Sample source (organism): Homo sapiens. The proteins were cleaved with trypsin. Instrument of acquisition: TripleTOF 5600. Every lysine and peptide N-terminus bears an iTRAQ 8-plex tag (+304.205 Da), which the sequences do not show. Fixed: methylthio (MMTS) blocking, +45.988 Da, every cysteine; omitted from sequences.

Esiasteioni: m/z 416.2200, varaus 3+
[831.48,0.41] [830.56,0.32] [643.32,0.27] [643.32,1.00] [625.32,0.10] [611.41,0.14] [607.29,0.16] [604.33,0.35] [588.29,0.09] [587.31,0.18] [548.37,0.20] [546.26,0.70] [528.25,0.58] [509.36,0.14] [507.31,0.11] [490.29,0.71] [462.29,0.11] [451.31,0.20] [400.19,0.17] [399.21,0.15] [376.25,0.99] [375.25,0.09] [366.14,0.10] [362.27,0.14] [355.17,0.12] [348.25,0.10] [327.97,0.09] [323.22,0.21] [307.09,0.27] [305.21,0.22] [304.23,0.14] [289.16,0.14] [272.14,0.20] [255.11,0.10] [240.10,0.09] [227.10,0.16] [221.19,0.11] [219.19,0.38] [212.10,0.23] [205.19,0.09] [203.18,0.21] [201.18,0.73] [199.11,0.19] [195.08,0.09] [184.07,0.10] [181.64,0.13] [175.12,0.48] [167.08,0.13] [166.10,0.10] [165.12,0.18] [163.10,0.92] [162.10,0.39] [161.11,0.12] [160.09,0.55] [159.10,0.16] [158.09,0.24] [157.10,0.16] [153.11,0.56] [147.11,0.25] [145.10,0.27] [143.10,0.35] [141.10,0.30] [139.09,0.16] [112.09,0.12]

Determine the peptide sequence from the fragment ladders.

In neutral form, the 3+ precursor at m/z 416.2200 has a mass of 1245.638 Da.

y series (read from the C-terminus; start 19.018, water plus a proton):
y1 175.12: +156.10 = R
y2 289.16: +114.04 = N
y4 546.26: +257.10 = a gap consistent with A + W, or E + Q
y5 643.32: +97.06 = P
Step from the final y ion to the whole peptide (MH+): 603.33 = a gap, not read here

b ladder, starting at 1.007 for a proton, read from the N-terminus:
b1 376.25: +375.24 = A with the terminal +304.21
b2 490.29: +114.04 = N
b3 604.33: +114.04 = N

Sequence with mass gaps: ANNP[gap 257.10]NR.

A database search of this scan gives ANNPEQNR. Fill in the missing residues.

EQ weighs 257.101, for the gap of 257.10.
Peptide mass: 1245.637 Da (calculated).

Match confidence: high, 99%
Assignments:
175.12: y1
289.16: y2
546.26: y4
643.32: y5
376.25: b1
490.29: b2
604.33: b3
272.14: y2-NH3
399.21: y3-H2O
400.19: y3-NH3
528.25: y4-H2O
587.31: b3-NH3
348.25: a1
462.29: a2
112.09: imm R-NH3
305.21: whole tag